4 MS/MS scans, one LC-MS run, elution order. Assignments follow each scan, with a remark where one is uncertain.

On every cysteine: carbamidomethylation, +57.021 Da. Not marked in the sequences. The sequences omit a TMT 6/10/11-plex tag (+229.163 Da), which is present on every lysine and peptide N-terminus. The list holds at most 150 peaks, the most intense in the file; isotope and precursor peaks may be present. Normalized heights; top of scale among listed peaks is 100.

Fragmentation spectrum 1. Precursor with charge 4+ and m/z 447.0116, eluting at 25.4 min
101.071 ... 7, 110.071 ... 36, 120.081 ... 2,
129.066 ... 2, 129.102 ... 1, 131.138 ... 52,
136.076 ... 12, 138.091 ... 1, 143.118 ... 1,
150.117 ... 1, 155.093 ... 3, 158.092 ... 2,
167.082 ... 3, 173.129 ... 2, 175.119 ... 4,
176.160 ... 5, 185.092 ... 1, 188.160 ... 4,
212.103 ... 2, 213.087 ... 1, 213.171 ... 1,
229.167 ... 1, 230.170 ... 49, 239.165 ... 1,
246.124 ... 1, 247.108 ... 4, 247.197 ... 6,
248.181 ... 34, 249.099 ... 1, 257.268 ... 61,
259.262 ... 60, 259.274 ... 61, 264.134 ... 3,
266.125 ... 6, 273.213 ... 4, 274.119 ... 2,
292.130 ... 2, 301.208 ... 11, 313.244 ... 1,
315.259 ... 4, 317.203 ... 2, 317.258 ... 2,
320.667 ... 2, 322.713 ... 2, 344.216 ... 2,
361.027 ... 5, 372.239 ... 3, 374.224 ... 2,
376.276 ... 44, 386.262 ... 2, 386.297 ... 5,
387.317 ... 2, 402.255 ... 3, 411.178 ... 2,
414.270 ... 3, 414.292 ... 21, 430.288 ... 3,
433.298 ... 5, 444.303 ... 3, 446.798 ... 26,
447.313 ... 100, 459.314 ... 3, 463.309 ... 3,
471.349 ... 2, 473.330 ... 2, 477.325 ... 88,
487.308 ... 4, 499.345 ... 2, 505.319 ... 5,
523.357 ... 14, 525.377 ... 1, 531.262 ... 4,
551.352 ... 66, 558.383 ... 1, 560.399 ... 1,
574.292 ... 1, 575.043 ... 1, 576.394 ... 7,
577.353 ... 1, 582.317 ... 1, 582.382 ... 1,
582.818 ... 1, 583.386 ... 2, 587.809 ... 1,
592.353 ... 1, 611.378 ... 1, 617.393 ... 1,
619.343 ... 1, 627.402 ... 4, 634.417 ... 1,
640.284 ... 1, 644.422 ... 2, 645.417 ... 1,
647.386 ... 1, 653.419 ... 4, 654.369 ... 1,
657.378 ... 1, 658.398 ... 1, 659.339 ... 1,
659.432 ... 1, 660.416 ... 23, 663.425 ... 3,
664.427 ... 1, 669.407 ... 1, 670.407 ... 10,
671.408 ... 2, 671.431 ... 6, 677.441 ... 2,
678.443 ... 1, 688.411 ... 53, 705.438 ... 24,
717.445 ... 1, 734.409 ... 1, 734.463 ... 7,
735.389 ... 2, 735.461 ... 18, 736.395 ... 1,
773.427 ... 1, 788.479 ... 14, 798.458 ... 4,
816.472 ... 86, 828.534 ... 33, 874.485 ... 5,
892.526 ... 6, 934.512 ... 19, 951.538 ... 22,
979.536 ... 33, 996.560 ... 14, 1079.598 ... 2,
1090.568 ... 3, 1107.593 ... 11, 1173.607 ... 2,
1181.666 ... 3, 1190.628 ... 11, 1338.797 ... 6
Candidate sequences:
- ALHHQYQTVTK picked at isotope +1 (confidence 99%)
Modifications: only the fixed ones | Formula: C75[13C]8H132N20[15N]2O21 | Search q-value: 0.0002
Ion assignments:
mz,ion
101.071,Imm-Q
110.071,Imm-H
131.138,reporter ion
136.076,Imm-Y
230.170,intact tag
239.165,y2++
264.134,int QY-CO
266.125,int HQ
273.213,a1+
292.130,int QY
301.208,b1+
376.276,y1+
386.297,a2+
414.292,b2+
459.314,y2-H2O+
477.325,y2+
523.357,a3+
551.352,b3+
558.383,y3-H2O+
576.394,y3+
659.432,y4-H2O+
660.416,y4-NH3+
670.407,b4-H2O+
671.408,b4-H2O+ isotope
677.441,y4+
678.443,y4+ isotope
688.411,b4+
788.479,y5-NH3+
798.458,b5-H2O+
816.472,b5+
951.538,y6-NH3+
979.536,b6+
1079.598,y7-NH3+
1090.568,b7-NH3+
1107.593,b7+
1190.628,b8-H2O+

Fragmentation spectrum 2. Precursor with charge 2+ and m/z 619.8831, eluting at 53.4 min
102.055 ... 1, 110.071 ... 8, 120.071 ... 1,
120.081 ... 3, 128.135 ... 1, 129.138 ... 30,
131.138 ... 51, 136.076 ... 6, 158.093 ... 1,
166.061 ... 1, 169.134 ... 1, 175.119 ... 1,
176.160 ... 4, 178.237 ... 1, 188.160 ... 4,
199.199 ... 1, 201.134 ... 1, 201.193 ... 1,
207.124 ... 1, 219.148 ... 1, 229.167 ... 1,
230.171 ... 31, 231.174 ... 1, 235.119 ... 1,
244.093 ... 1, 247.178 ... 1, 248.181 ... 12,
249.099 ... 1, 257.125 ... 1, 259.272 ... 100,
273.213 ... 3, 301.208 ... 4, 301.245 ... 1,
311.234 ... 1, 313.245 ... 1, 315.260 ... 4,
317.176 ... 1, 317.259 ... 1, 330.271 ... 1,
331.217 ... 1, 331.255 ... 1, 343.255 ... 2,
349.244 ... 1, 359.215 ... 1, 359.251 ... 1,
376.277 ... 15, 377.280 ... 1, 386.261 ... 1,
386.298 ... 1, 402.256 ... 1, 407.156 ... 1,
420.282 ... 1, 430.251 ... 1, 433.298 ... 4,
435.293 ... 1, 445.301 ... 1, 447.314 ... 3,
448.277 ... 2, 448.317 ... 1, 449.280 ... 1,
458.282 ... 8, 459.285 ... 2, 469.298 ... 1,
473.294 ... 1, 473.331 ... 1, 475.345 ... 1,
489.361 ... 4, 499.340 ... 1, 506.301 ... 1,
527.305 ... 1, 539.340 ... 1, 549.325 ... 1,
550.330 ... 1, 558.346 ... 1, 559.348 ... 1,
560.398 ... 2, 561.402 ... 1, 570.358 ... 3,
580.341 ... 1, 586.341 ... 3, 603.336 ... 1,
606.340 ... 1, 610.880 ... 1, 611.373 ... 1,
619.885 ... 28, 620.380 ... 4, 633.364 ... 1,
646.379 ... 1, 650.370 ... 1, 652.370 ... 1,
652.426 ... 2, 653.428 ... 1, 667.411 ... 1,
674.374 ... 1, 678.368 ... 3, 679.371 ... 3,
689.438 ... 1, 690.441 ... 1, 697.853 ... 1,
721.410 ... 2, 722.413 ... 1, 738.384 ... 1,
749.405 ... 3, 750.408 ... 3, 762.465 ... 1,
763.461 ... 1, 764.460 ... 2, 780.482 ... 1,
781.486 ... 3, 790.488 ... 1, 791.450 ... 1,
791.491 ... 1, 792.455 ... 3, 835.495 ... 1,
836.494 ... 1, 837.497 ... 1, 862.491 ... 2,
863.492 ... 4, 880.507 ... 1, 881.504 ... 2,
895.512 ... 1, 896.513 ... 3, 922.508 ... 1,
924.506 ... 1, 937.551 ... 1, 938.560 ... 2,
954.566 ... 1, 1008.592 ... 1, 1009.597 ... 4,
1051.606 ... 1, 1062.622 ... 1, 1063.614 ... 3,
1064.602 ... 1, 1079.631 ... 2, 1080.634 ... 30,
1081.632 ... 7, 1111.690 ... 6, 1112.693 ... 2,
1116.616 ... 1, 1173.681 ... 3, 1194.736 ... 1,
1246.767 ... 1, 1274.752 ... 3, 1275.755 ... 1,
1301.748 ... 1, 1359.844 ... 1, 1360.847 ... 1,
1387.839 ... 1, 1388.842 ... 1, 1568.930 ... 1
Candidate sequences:
- AFTELAK picked at isotope +1 (confidence 80%)
Ion assignments:
mz,ion
102.055,Imm-E
120.081,Imm-F
128.135,reporter ion
129.138,reporter ion
131.138,reporter ion
230.171,intact tag
231.174,intact tag isotope
273.213,a1+
301.208,b1+
359.251,y1-NH3+
376.277,y1+
377.280,y1+ isotope
420.282,a2+
447.314,y2+
448.277,b2+
448.317,y2+ isotope
449.280,b2+ isotope
549.325,b3+
550.330,b3+ isotope
560.398,y3+
561.402,y3+ isotope
650.370,a4+
678.368,b4+
679.371,b4+ isotope
689.438,y4+
690.441,y4+ isotope
763.461,a5+
764.460,a5+ isotope
790.488,y5+
791.450,b5+
791.491,y5+ isotope
792.455,b5+ isotope
862.491,b6+
863.492,b6+ isotope
937.551,y6+
938.560,y6+ isotope

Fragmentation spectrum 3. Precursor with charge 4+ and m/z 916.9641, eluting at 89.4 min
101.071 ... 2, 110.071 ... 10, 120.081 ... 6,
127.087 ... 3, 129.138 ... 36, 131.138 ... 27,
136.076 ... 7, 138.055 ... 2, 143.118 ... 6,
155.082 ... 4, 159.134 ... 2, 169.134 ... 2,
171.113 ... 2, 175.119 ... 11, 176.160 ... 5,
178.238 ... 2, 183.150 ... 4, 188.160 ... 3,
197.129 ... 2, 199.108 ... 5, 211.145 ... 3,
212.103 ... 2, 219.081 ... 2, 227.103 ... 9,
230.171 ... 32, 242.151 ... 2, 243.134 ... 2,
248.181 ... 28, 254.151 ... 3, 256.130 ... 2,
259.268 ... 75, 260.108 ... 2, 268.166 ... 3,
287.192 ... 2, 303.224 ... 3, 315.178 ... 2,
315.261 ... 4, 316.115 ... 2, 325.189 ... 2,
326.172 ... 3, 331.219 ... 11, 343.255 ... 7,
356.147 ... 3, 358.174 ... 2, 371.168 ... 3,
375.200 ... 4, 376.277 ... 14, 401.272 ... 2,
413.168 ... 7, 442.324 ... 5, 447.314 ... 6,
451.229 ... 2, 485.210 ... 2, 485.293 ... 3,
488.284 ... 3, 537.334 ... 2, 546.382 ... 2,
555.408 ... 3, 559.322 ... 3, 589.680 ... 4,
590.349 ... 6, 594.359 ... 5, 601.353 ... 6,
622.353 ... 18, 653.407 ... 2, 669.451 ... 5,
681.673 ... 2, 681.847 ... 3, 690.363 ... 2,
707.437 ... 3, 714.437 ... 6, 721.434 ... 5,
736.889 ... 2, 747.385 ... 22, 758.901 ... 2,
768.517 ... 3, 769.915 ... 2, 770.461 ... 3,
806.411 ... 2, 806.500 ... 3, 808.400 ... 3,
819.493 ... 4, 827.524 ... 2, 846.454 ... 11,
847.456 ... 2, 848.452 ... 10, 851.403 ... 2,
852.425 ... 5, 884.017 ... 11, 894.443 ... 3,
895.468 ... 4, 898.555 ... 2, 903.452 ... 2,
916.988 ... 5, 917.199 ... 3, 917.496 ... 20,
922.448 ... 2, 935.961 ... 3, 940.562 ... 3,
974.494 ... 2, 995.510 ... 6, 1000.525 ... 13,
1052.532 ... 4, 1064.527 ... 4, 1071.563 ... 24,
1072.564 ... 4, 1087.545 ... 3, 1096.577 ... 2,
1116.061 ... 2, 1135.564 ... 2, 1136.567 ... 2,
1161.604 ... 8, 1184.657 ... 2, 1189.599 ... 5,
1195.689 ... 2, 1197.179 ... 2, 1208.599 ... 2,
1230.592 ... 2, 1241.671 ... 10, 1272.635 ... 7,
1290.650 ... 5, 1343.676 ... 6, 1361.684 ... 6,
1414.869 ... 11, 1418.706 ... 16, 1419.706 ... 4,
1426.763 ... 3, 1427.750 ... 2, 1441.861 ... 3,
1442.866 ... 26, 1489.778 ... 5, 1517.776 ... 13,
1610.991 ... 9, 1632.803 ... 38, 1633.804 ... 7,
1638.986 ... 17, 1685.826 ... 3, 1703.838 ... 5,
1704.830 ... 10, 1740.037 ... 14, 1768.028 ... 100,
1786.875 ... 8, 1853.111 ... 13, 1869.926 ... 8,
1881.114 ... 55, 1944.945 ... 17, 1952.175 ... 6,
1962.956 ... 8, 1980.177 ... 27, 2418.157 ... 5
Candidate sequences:
- TPGHPEFGHTAGVDATTGPLGQGIAM(+15.99)AVGMAIAER picked at isotope +2 (confidence 98%)
Modifications: oxidation on M26 | Formula: C155[13C]4H253N44[15N]O50S2 | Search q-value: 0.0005
Ion assignments:
mz,ion
101.071,Imm-Q
110.071,Imm-H
120.081,Imm-F
129.138,reporter ion
131.138,reporter ion
175.119,y1+
230.171,intact tag
242.151,int GIA
256.130,int TGP
260.108,int GMA
268.166,int GPL
303.224,a1+
325.189,int GPLG
331.219,b1+
358.174,y3-NH3+
375.200,y3+
485.293,b3+
488.284,y4+
559.322,y5+
594.359,a4+
622.353,b4+
690.363,y6+
747.385,y7+
846.454,y8+
847.456,y8+ isotope
848.452,b6+
852.425,b15++
995.510,b7+
1000.525,y10-CH4SO+
1052.532,b8+
1064.527,y10+
1071.563,y11-CH4SO+
1072.564,y11-CH4SO+ isotope
1135.564,y11+
1136.567,y11+ isotope
1161.604,a9+
1184.657,y12-CH4SO+
1189.599,b9+
1241.671,y13-CH4SO+
1272.635,b10-H2O+
1290.650,b10+
1343.676,b11-H2O+
1361.684,b11+
1418.706,b12+
1419.706,b12+ isotope
1489.778,a13+
1517.776,b13+
1632.803,b14+
1633.804,b14+ isotope
1685.826,b15-H2O+
1703.838,b15+
1704.830,b15+ isotope
1786.875,b16-H2O+
1944.945,b18-H2O+
1962.956,b18+

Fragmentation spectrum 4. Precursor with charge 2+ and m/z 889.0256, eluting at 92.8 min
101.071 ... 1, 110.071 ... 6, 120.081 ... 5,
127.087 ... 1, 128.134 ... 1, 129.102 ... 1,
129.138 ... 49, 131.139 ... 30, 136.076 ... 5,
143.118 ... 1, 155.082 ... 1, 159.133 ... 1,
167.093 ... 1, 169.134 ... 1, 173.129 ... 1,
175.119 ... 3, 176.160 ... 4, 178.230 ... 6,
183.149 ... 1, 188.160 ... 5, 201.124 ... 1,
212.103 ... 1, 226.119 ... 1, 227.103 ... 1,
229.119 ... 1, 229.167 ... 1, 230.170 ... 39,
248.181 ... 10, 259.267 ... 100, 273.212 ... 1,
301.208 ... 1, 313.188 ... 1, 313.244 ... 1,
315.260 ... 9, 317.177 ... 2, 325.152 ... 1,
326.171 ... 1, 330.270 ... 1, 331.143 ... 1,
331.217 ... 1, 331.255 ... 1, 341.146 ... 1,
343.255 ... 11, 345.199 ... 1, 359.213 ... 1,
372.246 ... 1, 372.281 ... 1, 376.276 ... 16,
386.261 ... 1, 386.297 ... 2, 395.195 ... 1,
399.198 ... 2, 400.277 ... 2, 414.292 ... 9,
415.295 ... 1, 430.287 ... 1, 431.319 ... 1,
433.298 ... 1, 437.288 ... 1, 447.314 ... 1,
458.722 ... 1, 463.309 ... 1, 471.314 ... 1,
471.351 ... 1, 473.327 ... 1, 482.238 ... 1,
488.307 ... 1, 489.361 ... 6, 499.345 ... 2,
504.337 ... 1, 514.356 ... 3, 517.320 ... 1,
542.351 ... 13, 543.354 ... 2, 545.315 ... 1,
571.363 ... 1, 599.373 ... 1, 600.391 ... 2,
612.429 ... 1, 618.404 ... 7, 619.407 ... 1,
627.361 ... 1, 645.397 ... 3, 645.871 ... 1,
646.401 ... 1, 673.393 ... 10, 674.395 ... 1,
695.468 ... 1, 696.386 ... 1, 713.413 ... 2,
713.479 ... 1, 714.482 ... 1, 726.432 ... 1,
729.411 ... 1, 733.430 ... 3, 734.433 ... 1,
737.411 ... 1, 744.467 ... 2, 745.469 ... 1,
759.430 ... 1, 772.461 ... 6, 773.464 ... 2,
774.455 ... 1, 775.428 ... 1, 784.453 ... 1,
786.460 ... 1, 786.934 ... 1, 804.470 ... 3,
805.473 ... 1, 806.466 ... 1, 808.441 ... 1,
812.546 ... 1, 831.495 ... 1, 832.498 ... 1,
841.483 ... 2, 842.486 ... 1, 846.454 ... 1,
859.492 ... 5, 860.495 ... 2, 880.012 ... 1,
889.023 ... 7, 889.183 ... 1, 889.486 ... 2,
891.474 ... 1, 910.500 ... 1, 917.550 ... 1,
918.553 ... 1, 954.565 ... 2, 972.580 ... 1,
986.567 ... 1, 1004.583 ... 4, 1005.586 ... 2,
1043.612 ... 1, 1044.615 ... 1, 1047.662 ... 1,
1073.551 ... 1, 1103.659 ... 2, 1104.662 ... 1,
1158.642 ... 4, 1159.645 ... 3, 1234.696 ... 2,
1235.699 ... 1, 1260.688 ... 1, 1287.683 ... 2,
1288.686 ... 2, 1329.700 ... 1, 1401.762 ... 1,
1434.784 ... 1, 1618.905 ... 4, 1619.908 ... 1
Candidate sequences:
- LAQMVSLADEIK picked at isotope +1 (confidence 99%)
Modifications: only the fixed ones | Formula: C73[13C]8H140N16[15N]2O23S | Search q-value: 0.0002
Ion assignments:
mz,ion
101.071,Imm-Q
128.134,reporter ion
129.138,reporter ion
131.139,reporter ion
230.170,intact tag
315.260,a1+
331.143,int AQM
343.255,b1+
376.276,y1+
386.297,a2+
414.292,b2+
415.295,b2+ isotope
471.351,y2-H2O+
489.361,y2+
514.356,a3+
542.351,b3+
543.354,b3+ isotope
600.391,y3-H2O+
618.404,y3+
619.407,y3+ isotope
645.397,a4+
646.401,a4+ isotope
673.393,b4+
674.395,b4+ isotope
733.430,y4+
734.433,y4+ isotope
744.467,a5+
745.469,a5+ isotope
772.461,b5+
773.464,b5+ isotope
786.460,y5-H2O+
804.470,y5+
805.473,y5+ isotope
831.495,a6+
832.498,a6+ isotope
841.483,b6-H2O+
842.486,b6-H2O+ isotope
859.492,b6+
860.495,b6+ isotope
880.012,precursor-NH3++
917.550,y6+
918.553,y6+ isotope
954.565,b7-H2O+
972.580,b7+
986.567,y7-H2O+
1004.583,y7+
1005.586,y7+ isotope
1043.612,b8+
1044.615,b8+ isotope
1103.659,y8+
1104.662,y8+ isotope
1158.642,b9+
1159.645,b9+ isotope
1234.696,y9+
1235.699,y9+ isotope
1287.683,b10+
1288.686,b10+ isotope

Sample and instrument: Derived from Bacillus subtilis PY79. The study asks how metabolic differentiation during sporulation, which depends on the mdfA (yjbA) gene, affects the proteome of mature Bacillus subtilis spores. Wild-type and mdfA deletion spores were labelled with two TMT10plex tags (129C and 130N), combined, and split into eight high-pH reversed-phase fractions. Sample conditions: strain: PY79; material: mature spores; extract: high pH reversed-phase peptide fraction; fraction: 5. Proteins were proteolysed with trypsin. Acquired on Orbitrap Fusion.